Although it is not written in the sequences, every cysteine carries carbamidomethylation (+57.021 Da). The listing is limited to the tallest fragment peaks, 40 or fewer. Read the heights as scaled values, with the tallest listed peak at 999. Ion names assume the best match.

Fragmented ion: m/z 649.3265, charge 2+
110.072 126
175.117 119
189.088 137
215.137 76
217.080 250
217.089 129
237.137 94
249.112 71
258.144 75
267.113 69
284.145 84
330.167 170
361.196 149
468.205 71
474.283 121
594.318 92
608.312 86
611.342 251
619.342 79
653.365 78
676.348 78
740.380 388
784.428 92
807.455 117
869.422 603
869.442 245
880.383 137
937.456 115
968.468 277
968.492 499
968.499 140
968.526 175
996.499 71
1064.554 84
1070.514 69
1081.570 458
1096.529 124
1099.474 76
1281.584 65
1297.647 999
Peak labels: 175.117 y1 | 361.196 y2 | 474.283 y3 | 611.342 y4 | 740.380 y5 | 869.422 y6 | 968.492 y7 | 1081.570 y8 | 217.080 b2 | 330.167 b3 | 937.456 b8 | 594.318 y4-NH3 | 1064.554 y8-NH3 | 189.088 a2 | 1297.647 precursor | 110.072 Imm-H
Proposed sequence: SEIVEEHLWR
Confidence: almost certain
Modifications: none
Elemental formula: C58H88N16O18
Monoisotopic mass: 1296.6463 Da
Bonds covered: 8 of 9
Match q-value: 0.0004
Residues whose order the peaks leave open: S1-E2

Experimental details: Derived from Taenia hydatigena. Cleavage enzyme: trypsin. Run on TripleTOF 5600.